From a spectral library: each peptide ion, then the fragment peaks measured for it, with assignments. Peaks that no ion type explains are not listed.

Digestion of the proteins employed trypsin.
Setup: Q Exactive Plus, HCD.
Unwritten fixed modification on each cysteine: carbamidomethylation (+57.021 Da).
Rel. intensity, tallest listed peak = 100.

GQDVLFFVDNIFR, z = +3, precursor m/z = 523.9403
120.081	100	immonium F
158.092	5	a2
169.061	8	b2-NH3
175.119	15	y1
186.087	8	b2
187.107	10	int(DV-CO)
213.159	1	int(VL)
215.102	10	int(DV)
230.077	7	int(DN)
233.165	5	int(LF-CO)
244.091	1	int(QD)
261.159	3	int(LF)
284.087	1	b3-NH3
301.112	7	b3
305.159	5	y2-NH3
322.188	7	y2
328.187	4	int(DVL)
435.268	1	y3
532.283	1	y4-NH3
549.316	6	y4
664.338	5	y5
763.405	2	y6
Est. probability: 0.99

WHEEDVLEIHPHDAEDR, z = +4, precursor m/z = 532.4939
158.093	9	y1-NH3
159.091	25	immonium W
175.119	100	y1
290.145	28	y2
324.146	43	b2
350.148	5	int(PHD)
362.179	8	int(EIH-H2O)
380.194	21	int(EIH)
453.193	5	b3
490.223	26	y4
511.176	11	int(HEED)
605.253	7	y5
697.253	17	b5
796.314	10	b6
839.365	37	y7
Est. probability: 0.99

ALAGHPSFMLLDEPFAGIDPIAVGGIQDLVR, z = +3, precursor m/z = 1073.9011
227.102	4	int(EP)
228.134	3	int(AVG)
229.118	7	int(LD)
242.150	2	int(IQ)
244.092	3	int(QD)
245.076	8	int(DE)
245.128	26	int(PF)
274.187	4	y2
282.180	18	int(PIA)
316.164	21	int(PFA)
324.121	2	int(DEP-H2O)
326.171	7	int(IDP)
332.158	3	int(PSF)
342.130	9	int(DEP)
357.175	12	int(IQD)
373.188	13	int(PFAG)
387.270	24	y3
397.207	9	int(DPIA)
422.248	13	a5
450.246	24	b5
463.197	2	int(PSFM)
502.296	4	y4
601.296	21	int(PFAGID)
619.366	3	y12++
627.320	7	b12++
630.357	7	y5
691.843	3	b13++
743.438	2	y6
781.399	7	b8
800.468	15	y7
857.481	76	y8
912.434	17	b9
956.552	38	y9
1025.520	23	b10
1027.587	43	y10
1138.602	20	b11
1237.724	100	y12
1253.637	23	b12
1352.750	42	y13
1382.675	44	b13
1465.833	9	y14
1522.856	17	y15
1697.822	3	b16
1982.944	4	b19
Est. probability: 0.99

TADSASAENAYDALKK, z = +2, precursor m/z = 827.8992
129.102	53	y1-H2O
130.086	11	y1-NH3
131.081	6	int(SA-CO)
136.075	8	immonium Y
145.097	100	a2
147.113	27	y1
155.081	6	b2-H2O
159.076	17	int(SA)
173.092	69	b2
175.071	5	int(DS-CO)
185.055	11	int(DS-H2O)
201.088	4	int(AE)
203.067	28	int(DS)
228.098	6	int(SAS-H2O)
244.092	10	int(EN)
246.109	6	int(SAS)
256.092	26	int(ADS-H2O)
257.195	5	y2-H2O
270.108	8	b3-H2O
274.103	23	int(ADS)
275.208	32	y2
288.119	53	b3
315.132	10	int(AEN)
350.135	8	int(AYD)
357.140	30	b4-H2O
375.150	11	b4
388.293	6	y3
428.177	22	b5-H2O
446.185	6	b5
459.328	31	y4
515.210	6	b6-H2O
574.361	8	y5
737.412	10	y6
922.492	28	y8
1051.540	30	y9
1122.570	26	y10
1209.600	56	y11
1280.650	10	y12
1367.683	11	y13
1482.718	8	y14
Est. probability: 0.99

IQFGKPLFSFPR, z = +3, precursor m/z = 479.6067
101.071	2	immonium Q
112.087	2	immonium R-NH3
120.081	50	immonium F
175.118	8	y1
214.155	2	a2
225.123	11	b2-NH3
242.150	18	b2
255.144	25	y2-NH3
272.170	12	y2
333.192	3	int(FGK)
358.209	3	int(PLF)
402.214	2	y3-NH3
419.238	7	y3
506.270	23	y4
653.341	29	y5
766.420	7	y6
863.476	100	y7
1048.586	3	y9
Est. probability: 0.99